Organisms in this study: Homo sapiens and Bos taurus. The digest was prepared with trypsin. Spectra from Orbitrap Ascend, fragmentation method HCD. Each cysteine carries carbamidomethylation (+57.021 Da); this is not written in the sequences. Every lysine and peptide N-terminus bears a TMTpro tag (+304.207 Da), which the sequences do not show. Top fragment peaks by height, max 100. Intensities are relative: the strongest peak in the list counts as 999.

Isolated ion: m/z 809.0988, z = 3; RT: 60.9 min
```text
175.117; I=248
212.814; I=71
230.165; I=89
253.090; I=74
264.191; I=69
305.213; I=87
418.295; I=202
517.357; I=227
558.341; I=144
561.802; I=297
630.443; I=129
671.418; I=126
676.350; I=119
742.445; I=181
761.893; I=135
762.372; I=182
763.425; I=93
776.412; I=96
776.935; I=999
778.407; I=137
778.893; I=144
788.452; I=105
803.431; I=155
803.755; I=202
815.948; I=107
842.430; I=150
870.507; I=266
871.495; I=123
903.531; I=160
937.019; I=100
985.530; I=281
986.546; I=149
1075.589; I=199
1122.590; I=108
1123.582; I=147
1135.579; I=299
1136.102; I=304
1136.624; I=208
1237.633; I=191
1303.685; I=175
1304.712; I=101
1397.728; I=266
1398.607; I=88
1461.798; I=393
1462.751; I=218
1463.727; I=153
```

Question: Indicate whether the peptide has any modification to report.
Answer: No, none.

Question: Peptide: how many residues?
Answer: 20 amino acid residues.

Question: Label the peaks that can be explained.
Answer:
| m/z | ion |
|---|---|
| 175.12 | y1 |
| 558.34 | y5 |
| 671.42 | y6 |
| 742.45 | y7 |
| 870.51 | y8 |
| 985.53 | y9 |
| 1122.59 | y10 |
| 561.80 | y10 2+ |
| 1237.63 | y11 |
| 761.89 | y14 2+ |
| 418.30 | b1 |
| 517.36 | b2 |
| 630.44 | b3 |
| 903.53 | b6 |
| 1075.59 | b8 |
| 1303.69 | b10 |
| 778.41 | b12 2+ |
| 842.43 | b13 2+ |
| 803.43 | precursor-NH3 3+ |
| 253.09 | DH internal |
| 305.21 | intact tag |

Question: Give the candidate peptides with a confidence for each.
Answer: IVITGDGDIDHDQALAQAIR 0.99